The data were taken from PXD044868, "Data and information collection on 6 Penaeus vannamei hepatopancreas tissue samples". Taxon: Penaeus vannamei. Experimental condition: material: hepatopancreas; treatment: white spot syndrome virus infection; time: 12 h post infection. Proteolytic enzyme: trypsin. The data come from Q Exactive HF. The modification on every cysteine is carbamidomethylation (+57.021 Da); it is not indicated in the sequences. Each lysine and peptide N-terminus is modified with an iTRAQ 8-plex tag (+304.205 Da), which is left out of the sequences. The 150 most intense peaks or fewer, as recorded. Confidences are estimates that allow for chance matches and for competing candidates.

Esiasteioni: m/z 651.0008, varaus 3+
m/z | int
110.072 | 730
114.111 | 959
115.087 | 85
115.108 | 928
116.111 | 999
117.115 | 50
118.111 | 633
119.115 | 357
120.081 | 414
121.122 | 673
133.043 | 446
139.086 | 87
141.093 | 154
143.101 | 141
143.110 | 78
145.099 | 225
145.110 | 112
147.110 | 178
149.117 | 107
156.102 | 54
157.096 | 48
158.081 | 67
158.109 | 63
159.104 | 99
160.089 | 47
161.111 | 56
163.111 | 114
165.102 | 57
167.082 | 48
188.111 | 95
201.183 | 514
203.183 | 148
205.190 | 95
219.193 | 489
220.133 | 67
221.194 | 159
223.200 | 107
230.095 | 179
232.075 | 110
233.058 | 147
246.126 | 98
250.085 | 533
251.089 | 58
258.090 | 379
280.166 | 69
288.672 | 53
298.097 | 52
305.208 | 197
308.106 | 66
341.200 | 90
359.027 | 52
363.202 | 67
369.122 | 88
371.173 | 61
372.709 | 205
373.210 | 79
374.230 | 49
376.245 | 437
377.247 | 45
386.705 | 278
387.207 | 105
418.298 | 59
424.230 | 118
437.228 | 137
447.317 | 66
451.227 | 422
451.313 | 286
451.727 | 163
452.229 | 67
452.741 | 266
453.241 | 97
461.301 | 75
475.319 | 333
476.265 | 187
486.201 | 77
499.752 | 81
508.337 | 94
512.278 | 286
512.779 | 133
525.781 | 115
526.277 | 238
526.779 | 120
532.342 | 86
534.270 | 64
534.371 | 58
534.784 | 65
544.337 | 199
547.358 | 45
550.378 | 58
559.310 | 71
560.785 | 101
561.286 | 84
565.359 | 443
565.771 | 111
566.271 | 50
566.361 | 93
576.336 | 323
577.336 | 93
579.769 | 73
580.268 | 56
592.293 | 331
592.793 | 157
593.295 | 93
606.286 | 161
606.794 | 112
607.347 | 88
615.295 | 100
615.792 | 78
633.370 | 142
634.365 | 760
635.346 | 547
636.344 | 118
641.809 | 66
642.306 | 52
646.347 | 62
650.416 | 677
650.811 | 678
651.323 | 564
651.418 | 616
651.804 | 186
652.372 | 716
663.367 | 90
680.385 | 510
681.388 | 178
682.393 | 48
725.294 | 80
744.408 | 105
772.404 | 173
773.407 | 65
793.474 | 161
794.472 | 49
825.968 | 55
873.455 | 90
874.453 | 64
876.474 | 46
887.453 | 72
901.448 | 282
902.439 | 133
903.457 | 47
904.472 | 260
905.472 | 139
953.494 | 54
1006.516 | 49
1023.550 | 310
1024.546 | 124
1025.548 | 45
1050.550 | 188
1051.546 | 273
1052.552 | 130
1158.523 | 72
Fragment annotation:
H immonium: 110.072
tag reporter: 114.111
tag reporter: 115.108
tag reporter: 116.111
tag reporter: 117.115
tag reporter: 118.111
tag reporter: 119.115
tag reporter: 121.122
C(cam) immonium: 133.043
internal PCL: 371.173
b1: 376.245
b1+i: 377.247
b4(2+): 386.705
b4(2+)+i: 387.207
a2: 447.317
b5(2+): 451.227
y1: 451.313
b5(2+)+i: 451.727
b5(2+)+2i: 452.229
b2: 475.319
internal PCLN(+0.98): 486.201
b6(2+): 499.752
y2: 508.337
y7(2+): 525.781
y3: 565.359
y3+i: 566.361
b7(2+): 579.769
b7(2+)+i: 580.268
a3: 607.347
b3: 635.346
b3+i: 636.344
y4-17: 663.367
y4: 680.385
y4+i: 681.388
y4+2i: 682.393
a4: 744.408
b4: 772.404
b4+i: 773.407
y5: 793.474
y5+i: 794.472
a5: 873.455
a5+i: 874.453
b5: 901.448
y6: 953.494
y7: 1050.550
b7: 1158.523
Leading candidate: AVCHEPCLN(+0.98)GGK (confidence 99%)
Share of listed intensity explained: 41% | Cleavages seen: 11 of 11 | Protein match: Putative fibrillin-2-like (C7M84_002386, A0A3R7PW33) | Organism: Penaeus vannamei | Residues the ladder does not order: none